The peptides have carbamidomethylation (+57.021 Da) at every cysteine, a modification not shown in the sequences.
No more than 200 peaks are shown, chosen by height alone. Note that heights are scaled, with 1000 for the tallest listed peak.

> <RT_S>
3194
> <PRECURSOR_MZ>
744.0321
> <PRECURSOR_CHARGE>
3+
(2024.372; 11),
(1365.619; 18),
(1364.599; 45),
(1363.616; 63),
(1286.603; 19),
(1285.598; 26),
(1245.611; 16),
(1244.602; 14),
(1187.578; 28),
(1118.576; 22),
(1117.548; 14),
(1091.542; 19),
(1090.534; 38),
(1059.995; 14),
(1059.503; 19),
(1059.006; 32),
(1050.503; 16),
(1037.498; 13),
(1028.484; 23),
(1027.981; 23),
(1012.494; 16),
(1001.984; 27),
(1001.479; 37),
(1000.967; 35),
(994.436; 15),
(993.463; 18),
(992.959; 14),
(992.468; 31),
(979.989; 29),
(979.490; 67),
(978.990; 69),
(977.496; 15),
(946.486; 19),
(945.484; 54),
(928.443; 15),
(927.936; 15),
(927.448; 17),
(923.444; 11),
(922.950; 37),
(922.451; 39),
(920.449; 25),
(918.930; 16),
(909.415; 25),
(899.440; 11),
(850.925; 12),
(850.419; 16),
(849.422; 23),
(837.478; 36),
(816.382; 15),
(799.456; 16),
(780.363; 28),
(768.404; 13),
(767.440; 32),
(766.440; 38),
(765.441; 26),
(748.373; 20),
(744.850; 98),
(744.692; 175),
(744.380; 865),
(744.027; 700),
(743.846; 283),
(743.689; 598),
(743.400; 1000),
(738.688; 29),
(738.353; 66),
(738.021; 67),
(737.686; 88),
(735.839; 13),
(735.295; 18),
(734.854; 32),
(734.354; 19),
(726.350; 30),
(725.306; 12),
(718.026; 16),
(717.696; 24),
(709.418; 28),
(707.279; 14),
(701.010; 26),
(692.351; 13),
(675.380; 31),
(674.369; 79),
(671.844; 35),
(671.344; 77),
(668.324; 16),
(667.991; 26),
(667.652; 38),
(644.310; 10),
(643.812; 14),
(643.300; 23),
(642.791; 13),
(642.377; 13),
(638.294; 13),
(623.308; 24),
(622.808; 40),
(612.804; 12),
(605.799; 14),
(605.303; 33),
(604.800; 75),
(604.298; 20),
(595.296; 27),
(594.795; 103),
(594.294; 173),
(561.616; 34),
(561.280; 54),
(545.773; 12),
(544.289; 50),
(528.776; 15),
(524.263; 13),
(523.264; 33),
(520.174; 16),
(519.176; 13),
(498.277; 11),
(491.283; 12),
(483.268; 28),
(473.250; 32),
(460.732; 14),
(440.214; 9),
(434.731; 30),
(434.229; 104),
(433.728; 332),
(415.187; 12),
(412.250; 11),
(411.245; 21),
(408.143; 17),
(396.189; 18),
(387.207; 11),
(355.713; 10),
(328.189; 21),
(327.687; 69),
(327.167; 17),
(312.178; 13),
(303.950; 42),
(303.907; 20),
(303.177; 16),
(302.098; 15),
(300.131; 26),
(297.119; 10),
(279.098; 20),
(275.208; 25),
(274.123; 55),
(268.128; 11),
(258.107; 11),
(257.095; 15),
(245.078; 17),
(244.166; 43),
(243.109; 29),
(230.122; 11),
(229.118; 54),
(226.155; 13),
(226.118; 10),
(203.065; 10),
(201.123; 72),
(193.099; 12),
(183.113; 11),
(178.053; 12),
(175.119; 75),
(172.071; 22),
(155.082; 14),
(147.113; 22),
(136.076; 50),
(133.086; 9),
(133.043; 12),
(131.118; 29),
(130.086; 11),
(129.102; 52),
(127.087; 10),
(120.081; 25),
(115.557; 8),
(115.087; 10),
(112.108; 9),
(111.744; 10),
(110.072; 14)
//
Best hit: LCIVRPCEQEPEEVTDKK
P(correct): 0.90
Could also be: none close
Mods: only the fixed ones | Formula: C93H156N26O33S2 | Mass error: -1.1 ppm | Intensity explained: 8% | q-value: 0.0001 | Protein: CCN family member 3 (Ccn3, Q64299) | Residues: 240-257 | Organism: Mus musculus
Fragment annotation: y1 = 147.113, y2 = 275.208, y4 = 491.283, y8 = 945.484, y8 2+ = 473.250, y15 2+ = 922.451, y16 2+ = 978.990, y17 2+ = 1059.006, b2 = 274.123, b3 = 387.207, b5 = 642.377, b10 = 1285.598, y1-H2O = 129.102, y1-NH3 = 130.086, y17-NH3 2+ = 1050.503, C(cam) immonium = 133.043, y15 2+ isotope = 922.950, y15 2+ 2nd isotope = 923.444, y8 isotope = 946.486, y16 2+ isotope = 979.490, y16 2+ 2nd isotope = 979.989, y17 2+ isotope = 1059.503, b10 isotope = 1286.603

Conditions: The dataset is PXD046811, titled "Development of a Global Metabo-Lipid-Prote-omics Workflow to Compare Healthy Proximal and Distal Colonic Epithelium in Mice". Sample: Mus musculus. Experimental condition: genotype: wild type; health: healthy. The peptides come from proteins digested with trypsin. Peptides were fragmented with HCD and the spectra were recorded on Q Exactive HF-X.